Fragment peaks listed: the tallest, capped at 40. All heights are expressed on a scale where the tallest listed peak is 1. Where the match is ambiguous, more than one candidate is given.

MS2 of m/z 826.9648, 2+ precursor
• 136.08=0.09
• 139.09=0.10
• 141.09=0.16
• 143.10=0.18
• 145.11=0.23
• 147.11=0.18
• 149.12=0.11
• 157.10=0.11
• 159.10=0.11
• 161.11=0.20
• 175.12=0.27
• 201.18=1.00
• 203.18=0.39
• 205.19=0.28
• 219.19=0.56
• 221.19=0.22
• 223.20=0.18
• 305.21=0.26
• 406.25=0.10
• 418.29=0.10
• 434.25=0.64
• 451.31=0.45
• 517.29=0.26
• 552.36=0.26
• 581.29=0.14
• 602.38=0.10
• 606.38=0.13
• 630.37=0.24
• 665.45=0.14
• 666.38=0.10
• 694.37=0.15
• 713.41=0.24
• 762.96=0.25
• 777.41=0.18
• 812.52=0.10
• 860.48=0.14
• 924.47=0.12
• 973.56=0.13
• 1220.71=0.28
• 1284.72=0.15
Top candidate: [+304.2054]-EM[+15.9949]LM[+15.9949]FLTK[+304.2054], 99%
Modified residues: an iTRAQ 8-plex tag on the N-terminus, oxidation on M2, oxidation on M4 and an iTRAQ 8-plex tag on K8
Chemical formula: C60[13C]14H125N15[15N]2O20S2
Precursor mass error: +0.7 ppm
Intensity explained: 35%
From protein: Uncharacterized protein (PTTT1_LOCUS18811, A0A8J9X390)
Position in protein: 4-11
Protein's organism: Phaeodactylum tricornutum
Measured neutral mass: 1651.915 Da
Annotated peaks:
305.21	tag ion
406.25	a1
434.25	b1
451.31	y1
517.29	b2-64
552.36	y2
581.29	b2
630.37	b3-64
665.45	y3
666.38	a3
694.37	b3
777.41	b4-64
812.52	y4
924.47	b5-64

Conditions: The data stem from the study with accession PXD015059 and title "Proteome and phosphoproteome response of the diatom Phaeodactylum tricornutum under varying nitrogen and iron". This sample is of Phaeodactylum tricornutum origin. The sample: material: cells. Proteins were digested with trypsin. Analysis was carried out on LTQ Orbitrap Velos.